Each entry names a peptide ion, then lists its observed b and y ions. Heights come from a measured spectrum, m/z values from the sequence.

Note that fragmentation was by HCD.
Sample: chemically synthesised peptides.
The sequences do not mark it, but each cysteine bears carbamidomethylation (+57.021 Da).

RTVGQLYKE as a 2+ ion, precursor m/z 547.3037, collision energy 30
MZ=148.060|INT=60 (y1)
MZ=271.656|INT=40 (b5++)
MZ=276.155|INT=500 (y2)
MZ=328.198|INT=40 (b6++)
MZ=357.224|INT=30 (b3)
MZ=414.246|INT=20 (b4)
MZ=439.219|INT=110 (y3)
MZ=473.777|INT=10 (b8++)
MZ=542.305|INT=260 (b5)
MZ=552.303|INT=30 (y4)
MZ=655.389|INT=609 (b6)
MZ=737.383|INT=20 (y6)
MZ=818.452|INT=999 (b7)
MZ=946.547|INT=50 (b8)

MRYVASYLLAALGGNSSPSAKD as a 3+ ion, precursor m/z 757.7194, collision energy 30
MZ=134.045|INT=70 (y1)
MZ=262.140|INT=130 (y2)
MZ=333.177|INT=60 (y3)
MZ=436.210|INT=100 (b7++)
MZ=492.752|INT=350 (b8++)
MZ=517.262|INT=500 (y5)
MZ=549.294|INT=350 (b9++)
MZ=550.281|INT=50 (b4)
MZ=584.813|INT=280 (b10++)
MZ=604.294|INT=130 (y6)
MZ=620.331|INT=100 (b11++)
MZ=621.318|INT=70 (b5)
MZ=691.326|INT=110 (y7)
MZ=708.350|INT=60 (b6)
MZ=805.369|INT=90 (y8)
MZ=834.432|INT=40 (b16++)
MZ=862.390|INT=240 (y9)
MZ=871.413|INT=290 (b7)
MZ=919.412|INT=999 (y10)
MZ=984.497|INT=559 (b8)
MZ=1032.496|INT=250 (y11)
MZ=1069.557|INT=50 (b21++)
MZ=1097.581|INT=170 (b9)
MZ=1103.533|INT=150 (y12)
MZ=1168.618|INT=130 (b10)
MZ=1174.570|INT=110 (y13)
MZ=1239.655|INT=270 (b11)

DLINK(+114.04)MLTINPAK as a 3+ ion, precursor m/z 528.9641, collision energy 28
MZ=147.113|INT=50 (y1)
MZ=218.150|INT=20 (y2)
MZ=229.118|INT=430 (b2)
MZ=271.668|INT=10 (y5++)
MZ=315.203|INT=300 (y3)
MZ=322.192|INT=50 (y6++)
MZ=342.202|INT=100 (b3)
MZ=349.695|INT=20 (b5++)
MZ=378.734|INT=40 (y7++)
MZ=415.215|INT=30 (b6++)
MZ=429.246|INT=280 (y4)
MZ=456.245|INT=40 (b4)
MZ=471.758|INT=10 (b7++)
MZ=522.281|INT=20 (b8++)
MZ=542.330|INT=290 (y5)
MZ=565.324|INT=170 (y9++)
MZ=622.345|INT=310 (y10++)
MZ=643.377|INT=999 (y6)
MZ=678.887|INT=490 (y11++)
MZ=684.371|INT=20 (b11++)
MZ=698.383|INT=140 (b5)
MZ=756.461|INT=529 (y7)
MZ=829.424|INT=230 (b6)
MZ=887.502|INT=200 (y8)
MZ=942.508|INT=50 (b7)
MZ=1043.555|INT=30 (b8)
MZ=1129.640|INT=20 (y9)

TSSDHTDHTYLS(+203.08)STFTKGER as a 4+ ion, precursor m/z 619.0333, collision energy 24
MZ=175.119|INT=70 (y1)
MZ=189.087|INT=559 (b2)
MZ=391.146|INT=70 (b4)
MZ=441.173|INT=380 (b8++)
MZ=489.278|INT=50 (y4)
MZ=491.697|INT=470 (b9++)
MZ=573.228|INT=440 (b10++)
MZ=590.326|INT=90 (y5)
MZ=608.296|INT=430 (y9++)
MZ=629.770|INT=400 (b11++)
MZ=649.309|INT=60 (y15+++)
MZ=664.838|INT=310 (y10++)
MZ=694.996|INT=999 (y16+++)
MZ=723.991|INT=210 (b18+++)
MZ=733.338|INT=170 (y17+++)
MZ=737.394|INT=140 (y6)
MZ=746.370|INT=390 (y11++)
MZ=762.349|INT=829 (y18+++)
MZ=791.359|INT=310 (y19+++)
MZ=796.894|INT=210 (y12++)
MZ=881.338|INT=180 (b8)
MZ=925.474|INT=70 (y8)
MZ=1041.990|INT=430 (y16++)

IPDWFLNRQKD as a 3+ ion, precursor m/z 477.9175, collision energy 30
MZ=134.045|INT=40 (y1)
MZ=211.144|INT=40 (b2)
MZ=262.140|INT=70 (y2)
MZ=326.171|INT=10 (b3)
MZ=387.217|INT=30 (y6++)
MZ=390.198|INT=20 (y3)
MZ=460.751|INT=110 (y7++)
MZ=546.299|INT=30 (y4)
MZ=553.791|INT=430 (y8++)
MZ=611.304|INT=450 (y9++)
MZ=659.319|INT=40 (b5)
MZ=659.831|INT=999 (y10++)
MZ=660.342|INT=939 (y5)
MZ=773.426|INT=210 (y6)
MZ=920.495|INT=180 (y7)
MZ=1106.574|INT=70 (y8)
MZ=1221.601|INT=40 (y9)

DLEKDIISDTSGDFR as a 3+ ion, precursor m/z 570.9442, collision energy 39
MZ=175.119|INT=130 (y1)
MZ=229.118|INT=140 (b2)
MZ=322.187|INT=999 (y2)
MZ=358.161|INT=60 (b3)
MZ=437.214|INT=40 (y3)
MZ=486.256|INT=90 (b4)
MZ=494.236|INT=160 (y4)
MZ=581.268|INT=250 (y5)
MZ=601.283|INT=350 (b5)
MZ=682.315|INT=180 (y6)
MZ=714.367|INT=230 (b6)
MZ=797.342|INT=70 (y7)
MZ=827.451|INT=20 (b7)
MZ=884.374|INT=150 (y8)

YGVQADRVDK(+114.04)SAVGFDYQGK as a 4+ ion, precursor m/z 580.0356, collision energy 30
MZ=147.113|INT=70 (y1)
MZ=204.134|INT=130 (y2)
MZ=221.092|INT=330 (b2)
MZ=320.160|INT=60 (b3)
MZ=332.193|INT=70 (y3)
MZ=379.179|INT=60 (y6++)
MZ=448.219|INT=40 (b4)
MZ=457.224|INT=40 (y8++)
MZ=468.900|INT=20 (b12+++)
MZ=495.256|INT=220 (y4)
MZ=502.743|INT=30 (b9++)
MZ=519.256|INT=20 (b5)
MZ=561.953|INT=30 (y14+++)
MZ=610.283|INT=360 (y5)
MZ=657.328|INT=50 (y11++)
MZ=666.661|INT=40 (y17+++)
MZ=667.328|INT=70 (b11++)
MZ=699.684|INT=30 (y18+++)
MZ=702.847|INT=60 (b12++)
MZ=718.691|INT=30 (y19+++)
MZ=752.381|INT=30 (b13++)
MZ=757.352|INT=220 (y6)
MZ=764.376|INT=40 (y13++)
MZ=814.373|INT=999 (y7)
MZ=842.426|INT=50 (y14++)
MZ=899.940|INT=30 (y15++)
MZ=913.441|INT=310 (y8)
MZ=935.458|INT=170 (y16++)
MZ=984.479|INT=60 (y9)
MZ=999.487|INT=60 (y17++)
MZ=1071.510|INT=60 (y10)

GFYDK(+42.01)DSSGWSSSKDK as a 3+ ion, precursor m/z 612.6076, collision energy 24
MZ=205.097|INT=100 (b2)
MZ=326.169|INT=10 (y6++)
MZ=368.160|INT=20 (b3)
MZ=419.209|INT=10 (y7++)
MZ=491.235|INT=10 (y9++)
MZ=534.751|INT=30 (y10++)
MZ=592.265|INT=80 (y11++)
MZ=651.331|INT=40 (y6)
MZ=653.293|INT=10 (b5)
MZ=677.318|INT=140 (y12++)
MZ=734.831|INT=400 (y13++)
MZ=816.363|INT=999 (y14++)
MZ=837.410|INT=10 (y7)
MZ=894.432|INT=10 (y8)
MZ=1068.496|INT=20 (y10)
MZ=1183.523|INT=10 (y11)

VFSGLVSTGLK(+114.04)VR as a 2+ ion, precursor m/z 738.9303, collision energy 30
MZ=175.119|INT=60 (y1)
MZ=247.144|INT=150 (b2)
MZ=274.187|INT=40 (y2)
MZ=334.176|INT=50 (b3)
MZ=391.198|INT=50 (b4)
MZ=487.293|INT=20 (y8++)
MZ=504.282|INT=180 (b5)
MZ=516.325|INT=80 (y3)
MZ=543.835|INT=10 (y9++)
MZ=572.346|INT=20 (y10++)
MZ=603.350|INT=50 (b6)
MZ=615.862|INT=50 (y11++)
MZ=629.409|INT=50 (y4)
MZ=686.431|INT=230 (y5)
MZ=689.396|INT=30 (y12++)
MZ=787.478|INT=230 (y6)
MZ=874.510|INT=999 (y7)
MZ=973.579|INT=599 (y8)
MZ=1086.663|INT=70 (y9)
MZ=1143.684|INT=130 (y10)
MZ=1230.716|INT=270 (y11)

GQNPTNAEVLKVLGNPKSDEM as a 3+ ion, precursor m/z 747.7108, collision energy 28
MZ=150.058|INT=50 (y1)
MZ=186.087|INT=699 (b2)
MZ=279.101|INT=10 (y2)
MZ=300.130|INT=220 (b3)
MZ=498.231|INT=10 (b5)
MZ=609.313|INT=30 (y11++)
MZ=665.855|INT=30 (y12++)
MZ=706.308|INT=140 (y6)
MZ=715.390|INT=40 (y13++)
MZ=779.911|INT=60 (y14++)
MZ=815.429|INT=70 (y15++)
MZ=820.351|INT=30 (y7)
MZ=872.451|INT=80 (y16++)
MZ=877.372|INT=180 (y8)
MZ=922.975|INT=110 (y17++)
MZ=971.501|INT=999 (y18++)
MZ=990.456|INT=100 (y9)
MZ=1028.523|INT=629 (y19++)
MZ=1089.525|INT=50 (y10)
MZ=1217.620|INT=30 (y11)
MZ=1330.703|INT=20 (y12)

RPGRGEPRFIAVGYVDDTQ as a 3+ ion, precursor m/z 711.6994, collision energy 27
MZ=147.076|INT=999 (y1)
MZ=234.146|INT=29 (b4++)
MZ=248.124|INT=428 (y2)
MZ=254.161|INT=257 (b2)
MZ=327.178|INT=685 (b6++)
MZ=363.151|INT=29 (y3)
MZ=453.754|INT=57 (b8++)
MZ=478.178|INT=86 (y4)
MZ=577.246|INT=29 (y5)
MZ=583.831|INT=57 (b10++)
MZ=619.349|INT=86 (b11++)
MZ=653.348|INT=86 (b6)
MZ=668.883|INT=143 (b12++)
MZ=697.394|INT=200 (b13++)
MZ=778.926|INT=285 (b14++)
MZ=828.460|INT=342 (b15++)
MZ=885.974|INT=428 (b16++)
MZ=940.469|INT=257 (y17++)
MZ=943.487|INT=400 (b17++)
MZ=988.995|INT=86 (y18++)
MZ=994.011|INT=171 (b18++)
MZ=1480.743|INT=114 (y13)